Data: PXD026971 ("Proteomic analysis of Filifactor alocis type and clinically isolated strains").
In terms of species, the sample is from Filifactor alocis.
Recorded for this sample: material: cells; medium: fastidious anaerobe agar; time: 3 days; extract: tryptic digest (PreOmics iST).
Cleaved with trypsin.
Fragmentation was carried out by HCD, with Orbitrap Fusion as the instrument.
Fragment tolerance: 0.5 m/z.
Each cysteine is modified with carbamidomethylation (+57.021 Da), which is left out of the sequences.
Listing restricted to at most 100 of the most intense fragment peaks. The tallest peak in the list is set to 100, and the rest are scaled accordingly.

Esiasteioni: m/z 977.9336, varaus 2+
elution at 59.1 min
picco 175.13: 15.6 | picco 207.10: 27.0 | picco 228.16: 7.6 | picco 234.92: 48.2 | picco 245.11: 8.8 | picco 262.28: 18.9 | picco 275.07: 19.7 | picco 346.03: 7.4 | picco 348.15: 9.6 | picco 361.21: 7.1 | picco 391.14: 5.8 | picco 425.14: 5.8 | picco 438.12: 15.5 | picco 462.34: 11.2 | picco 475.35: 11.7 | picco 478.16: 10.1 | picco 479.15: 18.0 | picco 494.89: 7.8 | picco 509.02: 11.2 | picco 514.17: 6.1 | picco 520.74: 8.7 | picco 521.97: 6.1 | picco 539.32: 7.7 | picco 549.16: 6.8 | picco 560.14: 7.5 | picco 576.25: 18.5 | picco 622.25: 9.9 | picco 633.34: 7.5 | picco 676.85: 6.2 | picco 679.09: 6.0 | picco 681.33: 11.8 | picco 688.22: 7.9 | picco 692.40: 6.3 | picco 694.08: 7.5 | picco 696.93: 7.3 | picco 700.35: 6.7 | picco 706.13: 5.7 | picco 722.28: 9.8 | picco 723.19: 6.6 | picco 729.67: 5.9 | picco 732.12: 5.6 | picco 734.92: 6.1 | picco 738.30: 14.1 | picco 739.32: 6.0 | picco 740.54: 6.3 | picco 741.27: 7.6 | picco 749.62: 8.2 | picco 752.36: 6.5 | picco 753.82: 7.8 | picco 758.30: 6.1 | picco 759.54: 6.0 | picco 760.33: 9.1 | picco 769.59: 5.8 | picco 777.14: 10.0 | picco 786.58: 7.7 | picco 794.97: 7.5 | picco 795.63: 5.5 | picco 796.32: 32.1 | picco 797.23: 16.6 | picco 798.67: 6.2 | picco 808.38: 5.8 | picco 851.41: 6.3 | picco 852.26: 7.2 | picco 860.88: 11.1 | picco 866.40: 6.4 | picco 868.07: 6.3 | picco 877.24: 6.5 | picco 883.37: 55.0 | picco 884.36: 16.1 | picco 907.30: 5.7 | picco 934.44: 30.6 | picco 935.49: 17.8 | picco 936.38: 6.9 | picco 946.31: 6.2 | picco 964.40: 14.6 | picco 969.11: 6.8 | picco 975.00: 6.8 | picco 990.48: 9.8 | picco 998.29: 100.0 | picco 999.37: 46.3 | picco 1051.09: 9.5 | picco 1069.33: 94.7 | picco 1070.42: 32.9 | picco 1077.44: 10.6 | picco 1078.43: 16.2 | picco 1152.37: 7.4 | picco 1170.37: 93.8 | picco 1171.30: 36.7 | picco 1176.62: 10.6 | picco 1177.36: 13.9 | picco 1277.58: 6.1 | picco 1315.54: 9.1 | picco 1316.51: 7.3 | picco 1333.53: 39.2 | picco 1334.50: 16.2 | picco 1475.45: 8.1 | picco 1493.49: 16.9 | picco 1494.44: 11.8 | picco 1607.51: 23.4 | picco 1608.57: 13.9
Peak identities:
998.29,y9
1069.33,y10
1170.37,y11
883.37,y8
234.92,b2
999.37,y9 M+1
1333.53,y12
1171.30,y11 M+1
1070.42,y10 M+1
796.32,y7
207.10,a2
1607.51,y14
262.28,y2
576.25,y5
1493.49,y13
797.23,y7 M+1
1334.50,y12 M+1
884.36,y8 M+1
175.13,y1
738.30,y13-H2O²⁺
1608.57,y14 M+1
1494.44,y13 M+1
475.35,y4
462.34,b4
860.88,y15²⁺
622.25,b5
722.28,y6-NH3
348.15,b3
1315.54,y12-H2O
245.11,y2-NH3
1475.45,y13-H2O
1152.37,y11-H2O
361.21,y3
866.40,y8-NH3
Best match: AYINCYTAN(+0.98)SGYTNVSR
How sure: probable, 95%
Close rivals: -
Modified residues: deamidation on N9
Elemental formula: C83H123N23O30S
Calculated mass: 1953.8527 Da
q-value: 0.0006
Protein match: Glutaconate CoA-transferase subunit A (gctA, D6GTN1)
Protein positions: 69-85
Measured neutral mass: 1953.853 Da
Order not fixed by the main ion series: A1-Y2, G11-Y12